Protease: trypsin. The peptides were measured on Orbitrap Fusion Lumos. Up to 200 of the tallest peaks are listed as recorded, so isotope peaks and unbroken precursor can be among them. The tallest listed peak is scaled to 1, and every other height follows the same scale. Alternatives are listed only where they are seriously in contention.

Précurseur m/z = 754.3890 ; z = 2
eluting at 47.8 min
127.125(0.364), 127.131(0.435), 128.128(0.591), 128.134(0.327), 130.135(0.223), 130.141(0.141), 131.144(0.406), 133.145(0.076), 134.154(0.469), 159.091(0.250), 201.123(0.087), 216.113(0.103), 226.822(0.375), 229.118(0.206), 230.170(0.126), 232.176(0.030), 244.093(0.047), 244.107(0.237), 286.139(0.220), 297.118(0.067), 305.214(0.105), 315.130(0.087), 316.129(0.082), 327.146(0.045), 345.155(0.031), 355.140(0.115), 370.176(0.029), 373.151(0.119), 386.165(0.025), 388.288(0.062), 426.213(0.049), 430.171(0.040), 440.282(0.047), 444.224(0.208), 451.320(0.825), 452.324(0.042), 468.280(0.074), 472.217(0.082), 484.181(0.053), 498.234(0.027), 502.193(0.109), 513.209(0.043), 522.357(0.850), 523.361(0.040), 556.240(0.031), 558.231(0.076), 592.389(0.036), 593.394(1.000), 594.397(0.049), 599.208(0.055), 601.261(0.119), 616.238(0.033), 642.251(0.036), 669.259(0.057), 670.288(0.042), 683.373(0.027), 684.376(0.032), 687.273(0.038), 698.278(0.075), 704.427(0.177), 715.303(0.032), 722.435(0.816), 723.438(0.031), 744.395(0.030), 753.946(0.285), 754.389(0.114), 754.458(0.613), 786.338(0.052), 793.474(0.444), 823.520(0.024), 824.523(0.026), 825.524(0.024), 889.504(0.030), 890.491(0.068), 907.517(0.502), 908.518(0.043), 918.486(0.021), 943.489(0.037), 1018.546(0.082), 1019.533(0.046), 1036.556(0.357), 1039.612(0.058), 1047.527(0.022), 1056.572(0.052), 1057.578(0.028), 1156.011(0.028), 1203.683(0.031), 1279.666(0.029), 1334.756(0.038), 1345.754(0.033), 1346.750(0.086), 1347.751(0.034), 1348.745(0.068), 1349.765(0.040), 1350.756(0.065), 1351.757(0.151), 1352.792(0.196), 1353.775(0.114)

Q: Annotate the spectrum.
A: y3 at 593.394; y2 at 522.357; y1 at 451.320; y4 at 722.435; tag reporter at 128.128; y6 at 907.517; tag reporter at 134.154; y5 at 793.474; tag reporter at 127.131; tag reporter at 131.144; tag reporter at 127.125; y7 at 1036.556; tag reporter at 128.134; imm W at 159.091; internal GW at 244.107; tag reporter at 130.135; b3 at 286.139; a4 at 444.224; b2 at 229.118; y4-H2O at 704.427; tag reporter at 130.141; internal EGW at 373.151; b5 at 601.261; internal EGW-H2O at 355.140; precursor^2+ at 754.389; internal EGWE at 502.193; cleaved tag at 305.214; internal GW-CO at 216.113; a2 at 201.123; internal ENA at 315.130; internal WE at 316.129; y7-H2O at 1018.546; b4 at 472.217; tag reporter at 133.145; b6-NH3 at 698.278; y6-NH3 at 890.491; internal ENA-H2O at 297.118; b7 at 786.338; y3 13C at 594.397; internal EN at 244.093; y7-NH3 at 1019.533; y6 13C at 908.518; y1 13C at 452.324; y2 13C at 523.361; internal WEN at 430.171; b6 at 715.303; y4 13C at 723.438; y6-H2O at 889.504; y9 at 1279.666; internal NAEA at 386.165

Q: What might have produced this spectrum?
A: VEGWENAEAAK(+304.21)
Reliability: 99%

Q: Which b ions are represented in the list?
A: b2, b3, b4, b5, b6 and b7.

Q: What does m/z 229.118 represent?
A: Peak m/z 229.118 -> b2: the first 2 residues (VE), charge 1+.

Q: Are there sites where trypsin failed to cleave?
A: No.

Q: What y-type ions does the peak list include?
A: y1, y2, y3, y4, y5, y6, y7 and y9.